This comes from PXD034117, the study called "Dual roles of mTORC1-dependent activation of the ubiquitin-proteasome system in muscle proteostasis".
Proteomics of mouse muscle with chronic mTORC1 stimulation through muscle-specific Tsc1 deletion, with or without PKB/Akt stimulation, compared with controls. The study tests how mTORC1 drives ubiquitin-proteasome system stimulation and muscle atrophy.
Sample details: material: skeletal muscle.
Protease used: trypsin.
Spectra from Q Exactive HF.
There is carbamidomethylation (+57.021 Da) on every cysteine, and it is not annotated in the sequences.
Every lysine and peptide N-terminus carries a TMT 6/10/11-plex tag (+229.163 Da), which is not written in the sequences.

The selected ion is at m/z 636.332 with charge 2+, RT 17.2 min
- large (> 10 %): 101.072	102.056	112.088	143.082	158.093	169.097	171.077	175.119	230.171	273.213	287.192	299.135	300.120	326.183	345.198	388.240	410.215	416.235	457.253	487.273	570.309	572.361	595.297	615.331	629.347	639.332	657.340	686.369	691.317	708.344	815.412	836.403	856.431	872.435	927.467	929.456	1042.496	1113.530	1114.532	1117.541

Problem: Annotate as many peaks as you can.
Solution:
mz,ion
101.07,imm(Q)
102.06,imm(E)
112.09,imm(R-NH3)
143.08,AA internal
158.09,y1-NH3
169.10,PA internal
175.12,y1
230.17,whole tag
326.18,y3-NH3
345.20,b1
388.24,a2
416.24,b2
457.25,y5
487.27,b3
615.33,b4
686.37,b5
815.41,b6
856.43,y9
872.44,b7
927.47,y10
929.46,b8

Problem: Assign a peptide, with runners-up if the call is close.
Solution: DAAQAEGGPAR 99%

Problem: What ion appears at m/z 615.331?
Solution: For m/z 615.331, the assignment is b4: the first 4 residues (DAAQ), charge 1+.

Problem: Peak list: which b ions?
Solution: b1, b2, b3, b4, b5, b6, b7 and b8.

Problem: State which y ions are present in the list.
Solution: y1, y5, y9 and y10.

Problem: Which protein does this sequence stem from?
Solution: Nitric oxide-associated protein 1 (Noa1, Q9JJG9), residues 167 to 177.